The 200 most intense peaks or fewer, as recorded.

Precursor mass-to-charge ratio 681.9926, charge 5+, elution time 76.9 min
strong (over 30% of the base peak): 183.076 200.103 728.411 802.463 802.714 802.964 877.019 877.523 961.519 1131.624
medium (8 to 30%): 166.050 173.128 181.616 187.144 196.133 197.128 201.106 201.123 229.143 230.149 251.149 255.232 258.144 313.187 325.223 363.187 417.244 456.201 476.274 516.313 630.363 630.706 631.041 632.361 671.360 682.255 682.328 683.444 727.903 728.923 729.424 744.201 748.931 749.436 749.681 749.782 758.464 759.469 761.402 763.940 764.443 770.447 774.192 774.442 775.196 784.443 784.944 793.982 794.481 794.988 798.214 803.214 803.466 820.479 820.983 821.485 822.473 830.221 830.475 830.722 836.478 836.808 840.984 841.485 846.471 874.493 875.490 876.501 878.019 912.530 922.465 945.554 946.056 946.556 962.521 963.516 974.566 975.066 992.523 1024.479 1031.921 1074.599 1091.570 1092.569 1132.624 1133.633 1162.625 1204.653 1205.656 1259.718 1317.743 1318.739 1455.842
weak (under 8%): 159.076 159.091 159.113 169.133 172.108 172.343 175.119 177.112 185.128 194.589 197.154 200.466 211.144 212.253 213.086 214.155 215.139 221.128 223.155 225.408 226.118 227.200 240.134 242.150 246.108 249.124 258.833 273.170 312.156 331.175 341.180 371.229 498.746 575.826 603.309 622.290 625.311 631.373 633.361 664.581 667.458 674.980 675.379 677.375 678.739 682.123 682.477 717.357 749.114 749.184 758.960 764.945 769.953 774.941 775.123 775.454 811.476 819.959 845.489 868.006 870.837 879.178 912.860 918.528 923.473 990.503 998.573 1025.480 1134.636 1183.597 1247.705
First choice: AQLTGSITKFDGALIHLIAPVKGLSLEGVLSEK (99%)
Modifications: none
Ions assigned:
- int TG, 159.076
- int PV-CO, 169.133
- a2, 172.108
- int SI-CO, 173.128
- b2-NH3, 183.076
- int AL, 185.128
- int LT-CO, 187.144
- int PV, 197.128
- b2, 200.103
- b2 13C, 201.106
- int SI, 201.123
- int QL-CO, 214.155
- int LT, 215.139
- int IH-CO, 223.155
- int TK, 230.149
- int QL, 242.150
- int TGS, 246.108
- int IH, 251.149
- y2-H2O, 258.144
- b3, 313.187
- int PVK, 325.223
- y3, 363.187
- int GLSL, 371.229
- y4, 476.274
- y12++, 630.363
- y18+++, 630.706
- y18+++ 13C, 631.041
- y18+++ 13C2, 631.373
- y6, 632.361
- y6 13C, 633.361
- y7, 761.402
- y15++, 763.940
- y15++ 13C, 764.443
- y15++ 13C2, 764.945
- y16-H2O++, 811.476
- y16++, 820.479
- y16++ 13C, 820.983
- y16++ 13C2, 821.485
- y8, 874.493
- b17-NH3++, 875.490
- y17++, 877.019
- y17++ 13C, 877.523
- y17++ 13C2, 878.019
- y26+++, 912.530
- y26+++ 13C, 912.860
- y18++, 945.554
- y18++ 13C, 946.056
- y18++ 13C2, 946.556
- y9, 961.519
- y9 13C, 962.521
- y9 13C2, 963.516
- y30+++, 1031.921
- y10, 1074.599
- y11, 1131.624
- y11 13C, 1132.624
- y11 13C2, 1133.633
- y11 13C3, 1134.636
- y12, 1259.718
- y14, 1455.842

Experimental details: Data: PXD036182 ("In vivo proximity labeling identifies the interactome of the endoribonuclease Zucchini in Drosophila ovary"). The sample under study is from Drosophila melanogaster. Recorded for this sample: material: ovary; extract: streptavidin-enriched biotinylated peptides. Digestion protease: trypsin. The instrument in this experiment was Orbitrap Eclipse; ions were fragmented by HCD.